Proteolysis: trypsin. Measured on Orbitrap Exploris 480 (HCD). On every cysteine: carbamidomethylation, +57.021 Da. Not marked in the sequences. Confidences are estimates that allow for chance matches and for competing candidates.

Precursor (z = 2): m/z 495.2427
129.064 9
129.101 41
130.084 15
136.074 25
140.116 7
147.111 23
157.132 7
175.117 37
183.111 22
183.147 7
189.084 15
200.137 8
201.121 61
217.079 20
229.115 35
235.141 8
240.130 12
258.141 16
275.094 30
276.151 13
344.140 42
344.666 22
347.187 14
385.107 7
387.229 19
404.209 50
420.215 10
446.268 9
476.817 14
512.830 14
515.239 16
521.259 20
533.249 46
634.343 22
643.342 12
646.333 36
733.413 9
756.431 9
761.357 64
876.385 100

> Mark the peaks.
147.111 (y1 +K) | 276.151 (y2 +E) | 347.187 (y3 +A) | 404.209 (y4 +G) | 533.249 (y5 +E) | 646.333 (y6 +I) | 761.357 (y7 +D) | 876.385 (y8 +D) | 229.115 (b2 +LD) | 344.140 (b3 +D) | 129.101 (y1-H2O) | 130.084 (y1-NH3) | 258.141 (y2-H2O) | 515.239 (y5-H2O) | 201.121 (a2) | 129.064 (GA internal)

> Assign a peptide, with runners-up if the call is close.
* LDDIEGAEK (99%)

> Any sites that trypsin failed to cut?
Zero missed sites.